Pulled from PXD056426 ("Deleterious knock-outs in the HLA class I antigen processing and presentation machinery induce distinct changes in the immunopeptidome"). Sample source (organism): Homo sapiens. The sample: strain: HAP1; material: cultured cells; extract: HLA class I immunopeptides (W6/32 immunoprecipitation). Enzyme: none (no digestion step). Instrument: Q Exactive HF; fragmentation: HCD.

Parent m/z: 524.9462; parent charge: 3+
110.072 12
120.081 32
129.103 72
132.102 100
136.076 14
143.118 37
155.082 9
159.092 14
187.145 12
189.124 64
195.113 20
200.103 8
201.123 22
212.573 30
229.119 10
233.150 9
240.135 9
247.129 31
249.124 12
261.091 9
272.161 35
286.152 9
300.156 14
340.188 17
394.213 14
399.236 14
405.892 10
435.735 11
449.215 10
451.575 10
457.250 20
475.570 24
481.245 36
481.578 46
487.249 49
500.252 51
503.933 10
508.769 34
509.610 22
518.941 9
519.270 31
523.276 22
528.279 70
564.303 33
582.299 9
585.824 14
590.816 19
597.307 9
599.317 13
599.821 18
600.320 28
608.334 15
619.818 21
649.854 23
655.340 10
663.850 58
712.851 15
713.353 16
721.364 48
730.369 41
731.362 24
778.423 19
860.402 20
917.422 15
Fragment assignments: 132.102 y1; 159.092 immonium W; 229.119 y2-H2O; 247.129 y2; 286.152 b2; 399.236 b3; 435.735 b6²⁺; 500.252 b7²⁺; 518.941 p-H2O³⁺; 519.270 p-NH3³⁺; 523.276 y8²⁺; 528.279 b4; 564.303 b8²⁺; 590.816 b9-H2O²⁺; 599.821 b9²⁺; 655.340 b10-NH3²⁺; 663.850 b10²⁺; 712.851 b11-NH3²⁺; 713.353 b11-NH3²⁺ isotope; 721.364 b11²⁺
Sequence: REIEWREKAQDL [near certain]
Molecular formula: C68H109N21O22
Calculated monoisotopic mass: 1571.8056 Da
Explained intensity: 38%
Backbone bonds with an ion: 9 of 11
Stretches of unproven order: R1-E2, W5-R6